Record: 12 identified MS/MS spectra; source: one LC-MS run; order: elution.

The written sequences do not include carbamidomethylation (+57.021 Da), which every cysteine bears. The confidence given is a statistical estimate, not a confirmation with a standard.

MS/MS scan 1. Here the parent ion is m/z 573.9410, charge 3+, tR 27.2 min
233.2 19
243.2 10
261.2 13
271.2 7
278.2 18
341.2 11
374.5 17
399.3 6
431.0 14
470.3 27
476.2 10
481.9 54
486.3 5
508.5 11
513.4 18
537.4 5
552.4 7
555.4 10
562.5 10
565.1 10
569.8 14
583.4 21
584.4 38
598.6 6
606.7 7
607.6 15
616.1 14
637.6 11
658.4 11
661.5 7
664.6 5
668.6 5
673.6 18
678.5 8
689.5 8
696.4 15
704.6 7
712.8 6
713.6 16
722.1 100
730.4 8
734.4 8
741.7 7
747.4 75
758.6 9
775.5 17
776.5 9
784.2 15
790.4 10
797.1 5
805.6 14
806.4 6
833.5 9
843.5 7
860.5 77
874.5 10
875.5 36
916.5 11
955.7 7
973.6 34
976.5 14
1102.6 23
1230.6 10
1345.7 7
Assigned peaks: b2-NH3 at 261.2; b2 at 278.2; y6++ or b6++ at 374.5; y3 at 399.3; y7++ or b7++ at 431.0; y12+++ at 481.9; y4 at 513.4; y5 at 584.4; y10++ at 616.1; b11++ at 661.5; y11-H2O++ at 664.6; y11++ at 673.6; y12++ at 722.1; y6 at 747.4; y7 or b7 at 860.5; y8 or b8 at 973.6; y9 at 1102.6; y10 at 1230.6; y11 at 1345.7
Ranked matches:
1. YNPDQEIIYANHSR (prob. 99%)
Share of listed intensity explained: 53%
Observed mass: 1718.801 Da
Stretches of unproven order: Y1-N2, E6-I8, H12-R14

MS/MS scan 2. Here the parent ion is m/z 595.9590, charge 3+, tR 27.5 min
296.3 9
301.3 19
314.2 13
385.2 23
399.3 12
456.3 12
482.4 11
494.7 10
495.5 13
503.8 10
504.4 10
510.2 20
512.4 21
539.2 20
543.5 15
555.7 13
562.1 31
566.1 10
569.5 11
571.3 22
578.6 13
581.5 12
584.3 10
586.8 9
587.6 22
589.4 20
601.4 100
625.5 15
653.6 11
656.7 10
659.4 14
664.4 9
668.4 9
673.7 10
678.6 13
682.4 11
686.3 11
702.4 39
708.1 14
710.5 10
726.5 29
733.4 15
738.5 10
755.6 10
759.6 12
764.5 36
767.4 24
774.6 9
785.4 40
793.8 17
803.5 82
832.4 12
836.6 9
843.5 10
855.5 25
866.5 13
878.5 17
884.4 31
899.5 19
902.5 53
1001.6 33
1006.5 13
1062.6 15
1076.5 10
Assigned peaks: b3-H2O at 314.2; b4-H2O at 385.2; y5 at 504.4; b6-H2O at 571.3; y6-NH3 or b12-H2O++ at 584.3; y6 at 601.4; b7 at 686.3; y7 at 702.4; b8-H2O at 767.4; b8 or y16++ at 785.4; y8 at 803.5; b9-H2O at 866.5; b9 at 884.4; y9 at 902.5; y10 at 1001.6
Ranked matches:
1. ESDAADPVVVTTPNASGR (prob. 99%)
Share of listed intensity explained: 42%
Observed mass: 1784.855 Da
Stretches of unproven order: E1-P7, N14-R18

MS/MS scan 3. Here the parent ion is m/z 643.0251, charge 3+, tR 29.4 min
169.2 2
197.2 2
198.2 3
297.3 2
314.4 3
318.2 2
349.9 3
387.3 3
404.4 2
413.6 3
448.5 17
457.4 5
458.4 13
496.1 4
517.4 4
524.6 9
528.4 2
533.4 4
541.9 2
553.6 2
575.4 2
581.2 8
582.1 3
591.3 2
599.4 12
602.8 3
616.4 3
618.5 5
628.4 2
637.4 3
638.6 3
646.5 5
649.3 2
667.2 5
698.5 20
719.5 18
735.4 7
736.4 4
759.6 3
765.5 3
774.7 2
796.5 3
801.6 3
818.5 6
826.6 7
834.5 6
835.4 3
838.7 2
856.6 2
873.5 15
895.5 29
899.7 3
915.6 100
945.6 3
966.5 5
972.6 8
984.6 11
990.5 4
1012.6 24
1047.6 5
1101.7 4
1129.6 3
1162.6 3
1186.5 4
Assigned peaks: b8-H2O++ at 448.5; y9++ at 458.4; y5 at 517.4; b4 at 528.4; b5 at 599.4; y6 at 618.5; b6 at 698.5; y7 at 719.5; y8 at 818.5; b7 at 826.6; b8-H2O at 895.5; y9 at 915.6; a9 at 984.6; b9 at 1012.6; y11 at 1101.7
Ranked matches:
1. RLEEAVQSVPVTTGATLR (prob. 99%)
Share of listed intensity explained: 60%
Observed mass: 1926.053 Da
Stretches of unproven order: R1-E4, S8-V9, G14-R18

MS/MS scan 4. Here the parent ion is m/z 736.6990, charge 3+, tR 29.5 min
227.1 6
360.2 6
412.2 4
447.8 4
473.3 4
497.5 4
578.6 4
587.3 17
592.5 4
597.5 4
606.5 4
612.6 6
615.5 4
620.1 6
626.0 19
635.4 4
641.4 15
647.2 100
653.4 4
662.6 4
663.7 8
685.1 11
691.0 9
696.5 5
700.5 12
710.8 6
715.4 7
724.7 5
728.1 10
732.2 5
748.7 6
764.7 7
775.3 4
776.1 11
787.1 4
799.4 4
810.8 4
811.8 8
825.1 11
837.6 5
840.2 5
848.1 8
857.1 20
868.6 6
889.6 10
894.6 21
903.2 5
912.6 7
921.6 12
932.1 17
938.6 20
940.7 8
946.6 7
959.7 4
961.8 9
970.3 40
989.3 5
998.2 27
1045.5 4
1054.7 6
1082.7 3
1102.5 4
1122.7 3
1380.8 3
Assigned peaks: y4 at 360.2; y9++ at 447.8; y5 at 473.3; y10++ at 497.5; y6 at 587.3; y19+++ at 647.2; y13++ at 662.6; y20+++ at 685.1; y14++ at 691.0; y7 at 700.5; y15++ at 764.7; y8 at 837.6; y17-H2O++ at 848.1; y17++ at 857.1; y9 at 894.6; y18++ at 921.6; y19++ at 970.3; b20++ at 989.3; y11 at 1122.7; y14 at 1380.8
Ranked matches:
1. VGLPEGQM[Oxidation]GNSEVGHLNIGAGR (prob. 99%)
Share of listed intensity explained: 48%
Observed mass: 2207.075 Da
Stretches of unproven order: V1-G2, G6-Q7, N10-S11, G19-A20, G21-R22

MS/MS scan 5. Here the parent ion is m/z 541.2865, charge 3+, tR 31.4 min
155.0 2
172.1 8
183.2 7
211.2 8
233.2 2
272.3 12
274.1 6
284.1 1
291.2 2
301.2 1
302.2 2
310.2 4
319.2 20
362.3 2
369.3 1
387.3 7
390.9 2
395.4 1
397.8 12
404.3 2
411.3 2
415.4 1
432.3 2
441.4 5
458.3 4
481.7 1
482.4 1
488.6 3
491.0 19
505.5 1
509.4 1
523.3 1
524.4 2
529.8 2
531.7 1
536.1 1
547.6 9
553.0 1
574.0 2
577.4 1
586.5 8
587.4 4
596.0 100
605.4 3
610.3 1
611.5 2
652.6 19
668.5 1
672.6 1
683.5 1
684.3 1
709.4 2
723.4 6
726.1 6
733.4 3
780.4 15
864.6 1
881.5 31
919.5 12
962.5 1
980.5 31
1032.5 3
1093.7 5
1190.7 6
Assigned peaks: b2 at 172.1; y2 at 272.3; b3 at 319.2; y11+++ at 397.8; a4 at 404.3; b4 at 432.3; y4 at 458.3; y9++ at 491.0; y10++ at 547.6; y5 at 586.5; y5 isotope at 587.4; y11++ at 596.0; y12++ at 652.6; y6 at 723.4; y13++ at 726.1; y7 at 780.4; y8 at 881.5; y9 at 980.5; y10 at 1093.7; y11 at 1190.7
Ranked matches:
1. GNFLPIVTGHQGEPR (prob. 99%)
Share of listed intensity explained: 75%
Observed mass: 1620.838 Da
Stretches of unproven order: G1-N2, G12-E13, P14-R15

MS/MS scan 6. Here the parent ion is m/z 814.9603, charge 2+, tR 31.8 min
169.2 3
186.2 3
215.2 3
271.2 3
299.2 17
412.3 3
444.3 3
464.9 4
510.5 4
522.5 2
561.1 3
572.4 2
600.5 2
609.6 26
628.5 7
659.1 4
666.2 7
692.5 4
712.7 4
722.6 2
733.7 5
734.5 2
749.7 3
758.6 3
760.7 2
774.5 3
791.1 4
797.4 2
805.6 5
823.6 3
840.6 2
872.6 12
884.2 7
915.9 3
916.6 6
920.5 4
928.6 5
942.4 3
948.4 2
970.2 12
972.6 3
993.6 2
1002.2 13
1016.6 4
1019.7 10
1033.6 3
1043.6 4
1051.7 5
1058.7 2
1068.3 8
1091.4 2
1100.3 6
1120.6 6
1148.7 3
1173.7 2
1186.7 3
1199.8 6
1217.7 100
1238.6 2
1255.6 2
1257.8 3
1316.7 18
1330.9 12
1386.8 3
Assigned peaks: b2-NH3 at 169.2; b2 at 186.2; a3 at 271.2; b3 at 299.2; b4 at 412.3; y4 at 444.3; y10++ at 510.5; y11++ at 561.1; y5 at 572.4; y12++ at 609.6; y14++ at 722.6; y7 at 758.6; y9 at 872.6; y10 at 1019.7; y11 at 1120.6; y12-H2O at 1199.8; y12 at 1217.7; y13 at 1330.9
Ranked matches:
1. NALLPTFGGSVKPTAR (prob. 99%)
Share of listed intensity explained: 52%
Observed mass: 1627.906 Da
Stretches of unproven order: N1-A2, S10-V11, P13-R16

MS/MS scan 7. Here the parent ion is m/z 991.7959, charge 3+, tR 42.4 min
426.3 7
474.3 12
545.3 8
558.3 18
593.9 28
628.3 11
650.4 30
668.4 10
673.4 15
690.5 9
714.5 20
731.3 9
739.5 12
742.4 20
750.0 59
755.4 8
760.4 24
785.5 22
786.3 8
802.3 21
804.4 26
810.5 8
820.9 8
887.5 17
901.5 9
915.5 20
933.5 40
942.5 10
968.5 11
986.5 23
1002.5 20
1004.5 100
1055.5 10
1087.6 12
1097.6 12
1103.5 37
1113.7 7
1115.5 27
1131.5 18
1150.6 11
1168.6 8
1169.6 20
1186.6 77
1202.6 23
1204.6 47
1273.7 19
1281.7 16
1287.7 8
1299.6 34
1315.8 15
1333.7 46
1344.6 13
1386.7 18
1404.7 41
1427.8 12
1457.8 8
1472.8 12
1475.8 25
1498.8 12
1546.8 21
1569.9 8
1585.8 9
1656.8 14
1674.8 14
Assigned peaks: y4 at 474.3; b5 at 545.3; b10++ at 558.3; b12++ at 650.4; b6 or y6-NH3 at 673.4; y6 at 690.5; b13++ at 714.5; b7-H2O at 742.4; b14++ at 750.0; b7 at 760.4; b15++ at 785.5; y7 at 804.4; b16++ at 820.9; y8-H2O at 915.5; y8 at 933.5; b9-H2O at 968.5; b9 or y9-H2O at 986.5; y9 at 1004.5; b10-H2O at 1097.6; y10 at 1103.5; b10 at 1115.5; b11-H2O at 1168.6; b11-NH3 at 1169.6; b11 at 1186.6; y11 at 1204.6; b12-H2O at 1281.7; b12 at 1299.6; y12 at 1333.7; y13 at 1404.7; b13 at 1427.8; y14-H2O at 1457.8; y14 at 1475.8; b14 at 1498.8; y15 at 1546.8; b15 at 1569.9; y16-H2O at 1656.8; y16 at 1674.8
Ranked matches:
1. MINGEQSPEEAIQAAAETVAENTDRDLA (prob. 99%)
Share of listed intensity explained: 73%
Observed mass: 2972.366 Da
Stretches of unproven order: M1-E5, Q6-S7, P8-E10, T23-D24, R25-A28

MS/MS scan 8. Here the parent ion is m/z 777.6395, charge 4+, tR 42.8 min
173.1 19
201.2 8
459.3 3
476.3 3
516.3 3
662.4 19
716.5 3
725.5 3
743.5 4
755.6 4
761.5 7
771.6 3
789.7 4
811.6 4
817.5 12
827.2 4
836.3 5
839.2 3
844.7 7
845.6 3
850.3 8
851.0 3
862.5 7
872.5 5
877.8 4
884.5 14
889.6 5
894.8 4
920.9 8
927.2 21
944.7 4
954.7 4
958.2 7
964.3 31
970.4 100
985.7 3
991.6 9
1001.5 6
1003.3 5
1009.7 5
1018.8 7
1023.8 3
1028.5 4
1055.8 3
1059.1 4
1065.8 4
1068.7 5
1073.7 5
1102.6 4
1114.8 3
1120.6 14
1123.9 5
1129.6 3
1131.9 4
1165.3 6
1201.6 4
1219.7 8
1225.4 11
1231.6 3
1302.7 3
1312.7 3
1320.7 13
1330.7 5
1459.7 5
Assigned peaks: a2 at 173.1; b2 at 201.2; y4 at 476.3; y6 at 662.4; y7 at 761.5; y14++ at 789.7; y22+++ or a8 at 817.5; y15++ at 839.2; y23+++ at 850.3; y8 at 862.5; y16++ at 889.6; y25+++ at 927.2; y26-H2O+++ or y26-NH3+++ at 964.3; y9 at 991.6; y18++ at 1018.8; y10-H2O at 1102.6; y10 at 1120.6; y11 at 1219.7; y22++ at 1225.4; b12-H2O at 1312.7; y12 at 1320.7; b12 at 1330.7
Ranked matches:
1. TVEETVGEKVEETVEKTVEETVGETVEK (prob. 99%)
Share of listed intensity explained: 44%
Observed mass: 3106.529 Da
Stretches of unproven order: T1-V2, E4-T5, G7-V10, E15-K16, G23-E24, T25-K28

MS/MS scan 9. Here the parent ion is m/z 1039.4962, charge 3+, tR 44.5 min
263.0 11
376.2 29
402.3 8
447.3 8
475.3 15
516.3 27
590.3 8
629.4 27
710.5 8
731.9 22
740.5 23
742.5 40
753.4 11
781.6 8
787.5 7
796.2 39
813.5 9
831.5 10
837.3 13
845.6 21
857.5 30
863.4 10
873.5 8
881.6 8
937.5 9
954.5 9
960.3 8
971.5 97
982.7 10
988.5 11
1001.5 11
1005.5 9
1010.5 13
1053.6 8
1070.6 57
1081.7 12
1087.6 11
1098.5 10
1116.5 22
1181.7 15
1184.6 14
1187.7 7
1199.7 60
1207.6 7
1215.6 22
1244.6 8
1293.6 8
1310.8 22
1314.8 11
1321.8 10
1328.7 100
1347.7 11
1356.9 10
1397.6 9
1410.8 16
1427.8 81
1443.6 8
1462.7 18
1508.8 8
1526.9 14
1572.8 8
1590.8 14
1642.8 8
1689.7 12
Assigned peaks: b2 at 263.0; b3 at 376.2; y3 at 402.3; a4 at 447.3; b4 at 475.3; y4 at 516.3; b5 at 590.3; y5 at 629.4; b12++ at 731.9; y6 at 742.5; b6 at 753.4; b13++ at 796.2; b14++ at 845.6; y7 at 857.5; b7-H2O at 863.4; y8-NH3 at 954.5; y8 at 971.5; b8 at 1010.5; y9-NH3 at 1053.6; y9 at 1070.6; y10-H2O at 1181.7; b10 at 1184.6; y10 at 1199.7; b21++ at 1244.6; y11-H2O at 1310.8; y22++ at 1321.8; y11 at 1328.7; b11 at 1347.7; y12-NH3 at 1410.8; y12 at 1427.8; b12 at 1462.7; y13-H2O at 1508.8; y13 at 1526.9; b13-H2O at 1572.8; b13 at 1590.8; b14 at 1689.7
Ranked matches:
1. M[Oxidation]DLVDYKESSYDQVVEEVNDLLNQVR (prob. 99%)
Share of listed intensity explained: 75%
Observed mass: 3115.467 Da
Stretches of unproven order: M1-D2, K7-E8, Q24-R26

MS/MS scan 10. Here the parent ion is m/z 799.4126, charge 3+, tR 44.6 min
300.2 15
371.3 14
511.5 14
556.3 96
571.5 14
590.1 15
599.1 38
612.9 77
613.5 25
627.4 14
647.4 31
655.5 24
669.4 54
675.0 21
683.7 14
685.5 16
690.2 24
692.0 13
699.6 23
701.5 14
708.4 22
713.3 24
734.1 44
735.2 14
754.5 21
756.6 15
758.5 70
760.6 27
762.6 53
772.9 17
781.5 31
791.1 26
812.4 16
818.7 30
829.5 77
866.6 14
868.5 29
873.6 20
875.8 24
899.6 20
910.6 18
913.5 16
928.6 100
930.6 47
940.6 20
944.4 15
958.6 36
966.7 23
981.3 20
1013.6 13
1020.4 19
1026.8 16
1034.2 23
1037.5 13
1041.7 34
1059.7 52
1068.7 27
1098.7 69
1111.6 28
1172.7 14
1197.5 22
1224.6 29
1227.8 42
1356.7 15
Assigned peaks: a4 at 300.2; b10++ at 556.3; b11++ at 612.9; y7 at 647.4; b12++ at 669.4; y14-H2O++ at 692.0; b13++ at 734.1; y15++ at 758.5; y8 at 760.6; b14++ at 762.6; b16-H2O++ at 866.6; y9 at 873.6; b16++ at 875.8; y10 at 930.6; y18++ or b18-H2O++ at 966.7; y11 at 1059.7; b10 at 1111.6; y12 at 1172.7; b11 at 1224.6
Ranked matches:
1. AANAHERMDDLIEGLLSLATAGK (prob. 90%)
Share of listed intensity explained: 39%
Observed mass: 2395.216 Da
Stretches of unproven order: A1-M8, S17-K23

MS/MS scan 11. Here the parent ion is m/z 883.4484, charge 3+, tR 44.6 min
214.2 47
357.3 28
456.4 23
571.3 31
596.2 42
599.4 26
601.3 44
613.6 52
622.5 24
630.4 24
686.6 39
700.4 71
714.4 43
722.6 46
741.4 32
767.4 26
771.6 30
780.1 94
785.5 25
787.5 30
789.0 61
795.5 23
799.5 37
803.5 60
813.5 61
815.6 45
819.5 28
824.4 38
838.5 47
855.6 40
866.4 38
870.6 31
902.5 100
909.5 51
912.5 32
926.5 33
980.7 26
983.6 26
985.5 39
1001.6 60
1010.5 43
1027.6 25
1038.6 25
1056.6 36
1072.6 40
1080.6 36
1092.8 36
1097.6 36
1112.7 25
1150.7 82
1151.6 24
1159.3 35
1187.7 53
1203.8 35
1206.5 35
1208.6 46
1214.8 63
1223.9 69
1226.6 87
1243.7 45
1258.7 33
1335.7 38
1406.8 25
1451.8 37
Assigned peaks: a2 at 214.2; b12++ at 622.5; y21+++ at 741.4; y7-H2O at 785.5; b15++ at 789.0; y7 at 803.5; b16++ at 824.4; b8 at 855.6; y8 at 902.5; b9-NH3 at 909.5; b9 at 926.5; y9-H2O at 983.6; y9 at 1001.6; b10 at 1027.6; y10 at 1072.6; b11-NH3 at 1097.6; b22++ at 1159.3; y11 at 1187.7; b23++ at 1223.9; b12 at 1243.7; y12 at 1258.7
Ranked matches:
1. QIEGGEKLATSEFADAVVDKIDELA (prob. 99%)
Share of listed intensity explained: 35%
Observed mass: 2647.323 Da
Stretches of unproven order: Q1-G4, G5-L8, S11-E12, D19-D22, L24-A25

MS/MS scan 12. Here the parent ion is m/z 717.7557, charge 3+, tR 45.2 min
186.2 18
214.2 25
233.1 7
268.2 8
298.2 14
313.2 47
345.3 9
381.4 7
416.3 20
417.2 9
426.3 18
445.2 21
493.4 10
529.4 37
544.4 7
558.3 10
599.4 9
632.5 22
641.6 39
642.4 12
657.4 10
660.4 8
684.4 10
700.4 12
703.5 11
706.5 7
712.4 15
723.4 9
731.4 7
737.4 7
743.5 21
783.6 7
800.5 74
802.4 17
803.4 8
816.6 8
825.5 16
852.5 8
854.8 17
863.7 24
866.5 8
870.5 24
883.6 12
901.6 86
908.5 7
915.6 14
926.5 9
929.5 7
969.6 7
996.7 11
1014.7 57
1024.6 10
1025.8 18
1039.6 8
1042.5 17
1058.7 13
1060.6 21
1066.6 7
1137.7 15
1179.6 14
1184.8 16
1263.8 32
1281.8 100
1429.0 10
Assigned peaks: a2 at 186.2; b2 at 214.2; b3 at 313.2; y3 at 345.3; y4 at 416.3; b4 at 426.3; y5 at 529.4; y13-H2O++ at 632.5; y13++ at 641.6; y6 at 642.4; b7 at 723.4; y7 at 743.5; y8-NH3 at 783.6; y8 at 800.5; b8-H2O at 852.5; y17-H2O++ at 854.8; y17++ at 863.7; b8 at 870.5; y9-H2O at 883.6; y9 at 901.6; y19++ at 969.6; y10 at 1014.7; b10 at 1024.6; b11 at 1137.7; y12 at 1184.8; y13 at 1281.8; y14 at 1429.0
Ranked matches:
1. NVVLPEAFPGILTGTILALGR (prob. 99%)
Share of listed intensity explained: 64%
Observed mass: 2150.245 Da
Stretches of unproven order: N1-V2, P5-A7, L19-R21

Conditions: The sample: run type: fraction series; organism: Candidatus Nanohaloarchaeum antarcticus with Halorubrum lacusprofundi (enrichment co-culture); material: cells (whole cell protein extract); extract: SDS-PAGE gel slice, in-gel trypsin digest; fraction: gel slice 52-95 kDa. The digesting enzyme was trypsin. What were the spectra measured on? Orbitrap Fusion Lumos. The fragment scans are low resolution (about ±0.5 m/z).